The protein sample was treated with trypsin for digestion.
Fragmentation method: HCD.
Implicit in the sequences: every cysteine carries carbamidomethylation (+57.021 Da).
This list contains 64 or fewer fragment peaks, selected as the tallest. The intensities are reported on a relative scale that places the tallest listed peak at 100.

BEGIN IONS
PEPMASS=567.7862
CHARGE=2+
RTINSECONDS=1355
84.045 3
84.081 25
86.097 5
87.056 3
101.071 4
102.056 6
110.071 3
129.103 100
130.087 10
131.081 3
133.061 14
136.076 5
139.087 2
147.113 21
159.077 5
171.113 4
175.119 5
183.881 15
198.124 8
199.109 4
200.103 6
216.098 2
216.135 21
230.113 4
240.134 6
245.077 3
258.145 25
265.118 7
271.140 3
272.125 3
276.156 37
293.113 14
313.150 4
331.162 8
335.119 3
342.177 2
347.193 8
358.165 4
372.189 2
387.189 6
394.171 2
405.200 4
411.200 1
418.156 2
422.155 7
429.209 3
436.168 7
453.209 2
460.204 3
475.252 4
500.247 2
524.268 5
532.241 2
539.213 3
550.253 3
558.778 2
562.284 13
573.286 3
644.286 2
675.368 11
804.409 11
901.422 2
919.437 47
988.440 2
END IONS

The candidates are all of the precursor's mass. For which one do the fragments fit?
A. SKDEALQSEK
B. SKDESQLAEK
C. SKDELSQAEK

C, namely SKDELSQAEK. Ion matches (b and y): 10 for A, 11 for B and 13 for C.

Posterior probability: 99%
Assignments: 84.045 Imm-E-H2O | 84.081 Imm-K-NH3 | 86.097 Imm-L/I | 101.071 Imm-Q | 102.056 Imm-E | 129.103 y1-H2O | 130.087 y1-NH3 | 147.113 y1 | 198.124 b2-H2O | 199.109 b2-NH3 | 200.103 int. QA | 216.098 int. SQ | 216.135 b2 | 245.077 int. DE | 258.145 y2-H2O | 276.156 y2 | 313.150 b3-H2O | 331.162 b3 | 347.193 y3 | 460.204 b4 | 475.252 y4 | 524.268 y9++ | 558.778 precursor-H2O++ | 562.284 y5 | 573.286 b5 | 675.368 y6 | 804.409 y7 | 901.422 y8-H2O | 919.437 y8